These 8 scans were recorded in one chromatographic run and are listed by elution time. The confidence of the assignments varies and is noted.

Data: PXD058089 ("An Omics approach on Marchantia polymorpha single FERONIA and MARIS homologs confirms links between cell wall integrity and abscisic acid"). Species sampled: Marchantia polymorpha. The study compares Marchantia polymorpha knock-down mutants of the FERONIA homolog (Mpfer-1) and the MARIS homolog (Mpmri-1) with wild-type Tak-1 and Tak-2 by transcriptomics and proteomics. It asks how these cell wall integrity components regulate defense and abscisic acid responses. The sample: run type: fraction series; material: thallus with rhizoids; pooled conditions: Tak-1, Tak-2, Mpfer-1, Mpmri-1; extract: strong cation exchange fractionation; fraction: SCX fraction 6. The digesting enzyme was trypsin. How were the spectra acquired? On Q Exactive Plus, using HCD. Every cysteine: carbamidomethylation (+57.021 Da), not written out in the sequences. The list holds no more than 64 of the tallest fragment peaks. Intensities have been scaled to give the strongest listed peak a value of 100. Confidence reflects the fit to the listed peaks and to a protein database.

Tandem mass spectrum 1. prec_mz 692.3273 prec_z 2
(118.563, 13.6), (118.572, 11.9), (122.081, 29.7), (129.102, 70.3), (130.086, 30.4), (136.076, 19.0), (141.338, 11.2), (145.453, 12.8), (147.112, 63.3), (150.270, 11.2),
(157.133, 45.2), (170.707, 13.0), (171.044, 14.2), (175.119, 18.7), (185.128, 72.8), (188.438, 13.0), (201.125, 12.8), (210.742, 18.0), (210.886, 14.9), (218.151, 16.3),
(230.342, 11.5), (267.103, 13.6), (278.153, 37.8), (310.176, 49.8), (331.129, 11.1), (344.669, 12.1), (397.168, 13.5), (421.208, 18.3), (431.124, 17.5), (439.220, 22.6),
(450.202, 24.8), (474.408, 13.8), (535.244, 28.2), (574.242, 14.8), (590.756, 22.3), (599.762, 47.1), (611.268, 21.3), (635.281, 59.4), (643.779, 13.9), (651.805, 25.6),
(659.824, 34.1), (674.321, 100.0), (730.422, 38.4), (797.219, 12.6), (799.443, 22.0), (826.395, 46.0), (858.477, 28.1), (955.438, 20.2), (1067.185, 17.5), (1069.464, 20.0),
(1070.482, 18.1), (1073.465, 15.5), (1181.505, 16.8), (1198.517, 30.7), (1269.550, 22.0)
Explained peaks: 147.112: y1 +K; 310.176: y2 +Y; 439.220: y3 +E; 611.268: y5 +GD; 826.395: y7 +SK; 955.438: y8 +E; 1069.464: y9 +N; 535.244: y9^2+; 1198.517: y10 +E; 599.762: y10^2+; 1269.550: y11 +A; 635.281: y11^2+; 185.128: b2 +IA; 1073.465: b10; 129.102: y1-H2O; 130.086: y1-NH3; 421.208: y3-H2O; 1181.505: y10-NH3; 590.756: y10-H2O^2+; 157.133: a2; 136.076: Y immonium
Interpretation: IAENESKGDEYK as its M+1 isotope
Match confidence: 99%
Theoretical neutral mass: 1381.6361 Da | Bond coverage: 9 of 11 | Taxon: Marchantia polymorpha

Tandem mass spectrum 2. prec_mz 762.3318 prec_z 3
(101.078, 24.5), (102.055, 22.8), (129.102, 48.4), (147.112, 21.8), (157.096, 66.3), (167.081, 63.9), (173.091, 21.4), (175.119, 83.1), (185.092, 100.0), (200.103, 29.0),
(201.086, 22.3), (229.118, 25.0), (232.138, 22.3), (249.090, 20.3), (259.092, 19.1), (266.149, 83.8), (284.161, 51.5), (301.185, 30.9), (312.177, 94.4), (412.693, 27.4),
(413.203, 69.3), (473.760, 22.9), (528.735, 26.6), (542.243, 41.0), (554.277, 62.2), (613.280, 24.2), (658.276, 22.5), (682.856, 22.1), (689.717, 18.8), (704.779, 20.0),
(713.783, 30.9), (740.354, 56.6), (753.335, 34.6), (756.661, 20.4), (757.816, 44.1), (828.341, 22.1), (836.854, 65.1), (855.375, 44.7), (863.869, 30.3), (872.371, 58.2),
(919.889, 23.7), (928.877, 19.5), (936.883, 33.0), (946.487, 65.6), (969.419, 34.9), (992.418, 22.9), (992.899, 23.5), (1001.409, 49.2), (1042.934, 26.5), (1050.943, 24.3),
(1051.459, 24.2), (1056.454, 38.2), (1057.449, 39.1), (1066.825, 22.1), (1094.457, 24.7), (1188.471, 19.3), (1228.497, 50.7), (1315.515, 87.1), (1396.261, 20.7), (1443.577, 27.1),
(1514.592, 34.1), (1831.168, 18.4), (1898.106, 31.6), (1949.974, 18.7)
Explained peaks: 175.119: y1 +R; 312.177: y2 +H; 554.277: y4 +NQ; 740.354: y5 +W; 855.375: y6 +D; 969.419: y7 +N; 1056.454: y8 +S; 528.735: y8^2+; 1228.497: y10 +GD; 1315.515: y11 +S; 658.276: y11^2+; 1443.577: y12 +Q; 757.816: y13^2+ +A; 836.854: y15^2+ +GT; 872.371: y16^2+ +A; 936.883: y17^2+ +E; 1001.409: y18^2+ +E; 1050.943: y19^2+ +V; 1094.457: y20^2+ +S; 185.092: b2 +PS; 284.161: b3 +V; 413.203: b4 +E; 542.243: b5 +E; 613.280: b6 +A; 713.783: y12-NH3^2+; 828.341: y15-NH3^2+; 863.869: y16-NH3^2+; 992.418: y18-H2O^2+; 992.899: y18-NH3^2+; 167.081: b2-H2O; 266.149: b3-H2O; 753.335: b8-H2O; 157.096: a2; 756.661: p-NH3^3+; 173.091: int(TA); 200.103: int(AQ); 201.086: int(EA); 229.118: int(VE); 259.092: int(EE); 102.055: E immonium; 1057.449: y8 iso1
Interpretation: PSVEEAGTAQSGDSNDWNQHR
Match confidence: 99%
Theoretical neutral mass: 2283.9741 Da | Precursor mass error: -0.2 ppm | Bond coverage: 17 of 20 | Taxon: Marchantia polymorpha

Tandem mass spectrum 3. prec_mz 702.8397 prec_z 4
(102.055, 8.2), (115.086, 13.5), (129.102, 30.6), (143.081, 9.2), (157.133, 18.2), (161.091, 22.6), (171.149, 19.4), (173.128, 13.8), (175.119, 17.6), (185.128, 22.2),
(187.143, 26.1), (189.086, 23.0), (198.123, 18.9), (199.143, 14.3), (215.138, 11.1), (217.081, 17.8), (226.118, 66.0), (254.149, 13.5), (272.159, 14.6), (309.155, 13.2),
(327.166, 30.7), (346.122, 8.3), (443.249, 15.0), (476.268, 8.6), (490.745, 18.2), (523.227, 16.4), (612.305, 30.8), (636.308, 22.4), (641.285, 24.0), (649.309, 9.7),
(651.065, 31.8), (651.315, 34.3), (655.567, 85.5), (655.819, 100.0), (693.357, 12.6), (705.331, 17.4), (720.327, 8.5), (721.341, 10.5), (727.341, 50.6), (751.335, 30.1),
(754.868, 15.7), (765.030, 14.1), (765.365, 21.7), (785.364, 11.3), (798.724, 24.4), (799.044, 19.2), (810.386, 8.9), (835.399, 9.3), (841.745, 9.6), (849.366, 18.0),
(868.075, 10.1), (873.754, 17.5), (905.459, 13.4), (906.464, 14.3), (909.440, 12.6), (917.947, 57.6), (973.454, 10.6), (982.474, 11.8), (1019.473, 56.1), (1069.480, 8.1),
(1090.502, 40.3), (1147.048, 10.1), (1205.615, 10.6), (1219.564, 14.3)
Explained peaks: 175.119: y1 +R; 523.227: y4 +TSC; 636.308: y5 +L; 751.335: y6 +D; 490.745: y8^2+ +TK; 641.285: y11^2+ +GDE; 705.331: y12^2+ +K; 754.868: y13^2+ +V; 917.947: y16^2+ +PTQ; 612.305: y16^3+; 982.474: y17^2+ +E; 1090.502: y19^2+ +SE; 727.341: y19^3+; 1147.048: y20^2+ +I; 765.030: y20^3+; 798.724: y21^3+ +T; 873.754: y23^3+ +PQ; 655.567: y23^4+; 189.086: b2 +TS; 973.454: b9; 810.386: y14-NH3^2+; 909.440: y16-NH3^2+; 161.091: a2; 309.155: int(PQT-H2O); 327.166: int(PQT); 346.122: int(SEE); 102.055: E immonium; 655.819: y23^4+ iso1; 765.365: y20^3+ iso1
Interpretation: TSPQTISEEPTQVKGDETKDLTSCR as its M+1 isotope
Match confidence: 99%
Theoretical neutral mass: 2806.3291 Da | Bond coverage: 14 of 24 | Taxon: Marchantia polymorpha

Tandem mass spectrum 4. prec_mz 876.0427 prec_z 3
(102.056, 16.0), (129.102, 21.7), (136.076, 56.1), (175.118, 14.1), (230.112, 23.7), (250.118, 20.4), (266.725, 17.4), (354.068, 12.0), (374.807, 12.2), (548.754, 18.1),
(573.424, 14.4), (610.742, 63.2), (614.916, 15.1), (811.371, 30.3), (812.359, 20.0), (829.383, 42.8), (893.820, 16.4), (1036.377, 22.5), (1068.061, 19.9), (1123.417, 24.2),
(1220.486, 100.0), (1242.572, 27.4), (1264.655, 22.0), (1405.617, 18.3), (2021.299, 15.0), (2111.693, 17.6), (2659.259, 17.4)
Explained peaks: 1123.417: y12; 1220.486: y13 +P; 610.742: y13^2+; 829.383: b7; 1242.572: b11; 1405.617: b12 +Y; 129.102: y1-H2O; 811.371: b7-H2O; 812.359: b7-NH3; 548.754: b10-H2O^2+; 230.112: int(TQ); 102.056: E immonium; 136.076: Y immonium
Interpretation: IEHSQSFPSTQYPSGGDMGGGDENK as its M+1 isotope
Match confidence: 60%

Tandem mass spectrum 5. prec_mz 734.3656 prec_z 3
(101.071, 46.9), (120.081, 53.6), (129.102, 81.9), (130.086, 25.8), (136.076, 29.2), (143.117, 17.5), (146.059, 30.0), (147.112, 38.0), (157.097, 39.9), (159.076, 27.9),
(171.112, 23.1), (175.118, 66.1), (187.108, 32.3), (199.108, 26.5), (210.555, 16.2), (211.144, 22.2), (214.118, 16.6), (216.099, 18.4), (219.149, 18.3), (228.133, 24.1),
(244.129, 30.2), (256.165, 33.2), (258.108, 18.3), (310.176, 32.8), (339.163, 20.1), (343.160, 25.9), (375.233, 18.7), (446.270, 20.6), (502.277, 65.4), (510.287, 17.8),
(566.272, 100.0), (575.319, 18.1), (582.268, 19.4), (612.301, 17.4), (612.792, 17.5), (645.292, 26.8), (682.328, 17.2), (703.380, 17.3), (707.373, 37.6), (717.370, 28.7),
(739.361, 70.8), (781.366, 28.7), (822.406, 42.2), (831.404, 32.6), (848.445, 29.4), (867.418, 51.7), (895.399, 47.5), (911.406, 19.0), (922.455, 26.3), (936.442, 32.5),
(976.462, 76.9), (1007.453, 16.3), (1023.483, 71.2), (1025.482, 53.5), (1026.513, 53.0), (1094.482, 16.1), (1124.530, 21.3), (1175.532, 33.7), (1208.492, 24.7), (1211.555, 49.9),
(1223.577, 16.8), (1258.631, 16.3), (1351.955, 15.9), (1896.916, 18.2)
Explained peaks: 147.112: y1 +K; 310.176: y2 +Y; 510.287: y4 +SI; 682.328: y6 +GD; 739.361: y7 +G; 867.418: y9 +GA; 1025.482: y11 +GT; 1223.577: y13 +PT; 612.301: y13^2+; 244.129: b2 +KD; 575.319: b5 +FIA; 703.380: b6 +Q; 976.462: b9 +TGD; 129.102: y1-H2O; 130.086: y1-NH3; 936.442: b20-H2O^2+; 216.099: int(GTG); 101.071: Q immonium; 120.081: F immonium; 136.076: Y immonium
Interpretation: KDFIAQTGDPTGTGAGGDSIYK as its M+2 isotope
Match confidence: 90%
Theoretical neutral mass: 2198.0491 Da | Bond coverage: 11 of 21

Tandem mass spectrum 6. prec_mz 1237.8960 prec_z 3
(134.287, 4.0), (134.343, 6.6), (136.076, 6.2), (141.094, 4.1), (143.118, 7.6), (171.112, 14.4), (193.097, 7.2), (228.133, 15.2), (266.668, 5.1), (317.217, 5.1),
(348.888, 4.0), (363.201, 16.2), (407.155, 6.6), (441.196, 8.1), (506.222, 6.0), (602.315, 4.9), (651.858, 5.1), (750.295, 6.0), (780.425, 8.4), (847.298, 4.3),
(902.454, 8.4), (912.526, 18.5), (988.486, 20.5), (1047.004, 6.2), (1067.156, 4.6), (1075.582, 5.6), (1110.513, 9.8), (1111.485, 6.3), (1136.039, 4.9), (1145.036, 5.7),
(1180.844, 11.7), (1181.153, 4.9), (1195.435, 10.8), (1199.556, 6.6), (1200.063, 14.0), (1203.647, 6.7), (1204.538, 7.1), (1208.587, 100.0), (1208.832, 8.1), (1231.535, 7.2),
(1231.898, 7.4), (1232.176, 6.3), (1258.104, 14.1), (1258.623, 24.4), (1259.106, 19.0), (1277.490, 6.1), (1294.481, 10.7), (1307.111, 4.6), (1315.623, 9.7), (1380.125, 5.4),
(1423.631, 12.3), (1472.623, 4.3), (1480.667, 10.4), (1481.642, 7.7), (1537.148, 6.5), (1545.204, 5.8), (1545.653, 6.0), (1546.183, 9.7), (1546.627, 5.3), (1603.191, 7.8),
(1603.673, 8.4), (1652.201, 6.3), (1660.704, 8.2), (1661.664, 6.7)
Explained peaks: 317.217: y3 +LGK; 912.526: y8; 1075.582: y9 +Y; 1203.647: y10 +Q; 602.315: y10^2+; 651.858: y11^2+ +V; 780.425: y13^2+ +EK; 902.454: y15^2+ +ED; 988.486: y17^2+ +GD; 1110.513: y19^2+ +ED; 1208.587: y21^2+ +PV; 1258.104: y22^2+ +V; 1315.623: y23^2+ +D; 1380.125: y24^2+ +E; 1480.667: y26^2+ +NS; 1545.204: y27^2+ +E; 171.112: b2 +VA; 228.133: b3 +G; 506.222: b5 +YD; 750.295: b7 +DE; 1195.435: b11; 1294.481: b12 +V; 1199.556: y21-H2O^2+; 1200.063: y21-NH3^2+; 1307.111: y23-NH3^2+; 847.298: b8-NH3; 1277.490: b12-NH3; 1472.623: b14-H2O; 143.118: a2; 1231.535: p-NH3^3+; 407.155: int(AGYD); 441.196: int(EDVP); 136.076: Y immonium
Interpretation: VAGYDDENSEDVPVEDGDEDEKVQYPNRVELGK as its M+2 isotope
Match confidence: 99%
Theoretical neutral mass: 3708.6551 Da | Bond coverage: 18 of 32 | Taxon: Marchantia polymorpha

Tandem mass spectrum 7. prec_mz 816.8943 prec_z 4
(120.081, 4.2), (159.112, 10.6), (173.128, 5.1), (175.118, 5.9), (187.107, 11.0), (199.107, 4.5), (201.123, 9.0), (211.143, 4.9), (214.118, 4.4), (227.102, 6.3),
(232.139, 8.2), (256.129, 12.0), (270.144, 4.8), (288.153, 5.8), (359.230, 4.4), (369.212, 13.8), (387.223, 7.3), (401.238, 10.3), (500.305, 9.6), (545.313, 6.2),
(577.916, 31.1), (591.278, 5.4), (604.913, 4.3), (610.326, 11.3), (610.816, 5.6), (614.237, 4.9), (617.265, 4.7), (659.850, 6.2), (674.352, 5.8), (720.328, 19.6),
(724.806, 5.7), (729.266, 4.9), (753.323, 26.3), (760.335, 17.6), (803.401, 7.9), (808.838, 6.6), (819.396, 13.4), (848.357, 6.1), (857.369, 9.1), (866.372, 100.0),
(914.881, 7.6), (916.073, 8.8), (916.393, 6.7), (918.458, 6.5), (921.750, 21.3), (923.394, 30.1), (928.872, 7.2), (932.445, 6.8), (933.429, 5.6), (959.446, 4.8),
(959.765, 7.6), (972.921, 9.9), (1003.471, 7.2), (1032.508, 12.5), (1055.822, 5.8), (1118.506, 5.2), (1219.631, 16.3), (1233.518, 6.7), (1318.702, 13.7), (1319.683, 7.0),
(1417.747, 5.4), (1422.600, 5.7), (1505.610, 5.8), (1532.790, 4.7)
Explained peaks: 175.118: y1 +R; 232.139: y2 +G; 545.313: y5 +ANK; 674.352: y6 +E; 803.401: y7 +E; 932.445: y8 +E; 1003.471: y9 +A; 1118.506: y10 +D; 1233.518: y11 +D; 617.265: y11^2+; 724.806: y13^2+ +SQ; 753.323: y14^2+ +G; 866.372: y16^2+ +PE; 577.916: y16^3+; 923.394: y17^2+ +N; 972.921: y18^2+ +V; 921.750: y26^3+; 959.446: y27^3+ +L; 187.107: b2 +VS; 387.223: b4 +SL; 500.305: b5 +L; 1219.631: b12; 610.326: b12^2+; 1318.702: b13 +V; 659.850: b13^2+; 1417.747: b14 +V; 808.838: y15-H2O^2+; 857.369: y16-H2O^2+; 914.881: y17-NH3^2+; 256.129: b3-H2O; 369.212: b4-H2O; 159.112: a2; 359.230: a4; 173.128: int(SL-CO); 199.107: int(PE-CO); 201.123: int(SL); 211.143: int(LP); 214.118: int(VN); 227.102: int(PE); 270.144: int(SSL-H2O); 288.153: int(SSL); 401.238: int(SSLL); 614.237: int(PEGSQD)
Interpretation: VSSLLPGHEGLEVVNPEGSQDDAEEEANKGR as its M+2 isotope
Match confidence: 99%
Theoretical neutral mass: 3261.5386 Da | Bond coverage: 18 of 30

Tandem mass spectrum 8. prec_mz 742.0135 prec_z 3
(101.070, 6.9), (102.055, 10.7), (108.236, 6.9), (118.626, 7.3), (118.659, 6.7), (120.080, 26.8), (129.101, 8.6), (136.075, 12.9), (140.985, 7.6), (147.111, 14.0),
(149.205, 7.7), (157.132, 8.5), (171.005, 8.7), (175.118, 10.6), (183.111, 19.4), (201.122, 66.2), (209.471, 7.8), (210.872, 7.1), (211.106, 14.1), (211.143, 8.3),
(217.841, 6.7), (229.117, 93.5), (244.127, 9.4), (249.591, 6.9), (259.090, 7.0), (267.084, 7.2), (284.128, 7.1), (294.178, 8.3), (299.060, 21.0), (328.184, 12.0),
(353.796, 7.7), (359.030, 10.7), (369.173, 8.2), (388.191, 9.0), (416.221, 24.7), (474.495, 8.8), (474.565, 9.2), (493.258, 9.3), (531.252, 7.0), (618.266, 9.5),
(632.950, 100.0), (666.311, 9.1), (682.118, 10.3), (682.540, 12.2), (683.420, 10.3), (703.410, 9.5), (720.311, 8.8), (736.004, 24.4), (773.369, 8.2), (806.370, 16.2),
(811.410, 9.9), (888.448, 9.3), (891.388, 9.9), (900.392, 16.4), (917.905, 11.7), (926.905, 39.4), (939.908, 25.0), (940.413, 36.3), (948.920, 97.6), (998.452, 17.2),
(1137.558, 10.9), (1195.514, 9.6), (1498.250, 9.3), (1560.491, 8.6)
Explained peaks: 175.118: y1 +R; 416.221: y4 +GSP; 531.252: y5 +D; 773.369: y7 +EI; 806.370: y15^2+; 900.392: y17^2+ +GM; 948.920: y18^2+ +P; 632.950: y18^3+; 998.452: y19^2+ +V; 229.117: b2 +EV; 328.184: b3 +V; 891.388: y17-H2O^2+; 939.908: y18-H2O^2+; 940.413: y18-NH3^2+; 211.106: b2-H2O; 102.055: a1; 201.122: a2; 736.004: p-H2O^3+
Interpretation: EVVPGMIVTGMEVAEIDGSPR, carrying a calcium ion in place of two protons (+37.947 Da) at an undetermined site
Match confidence: 40%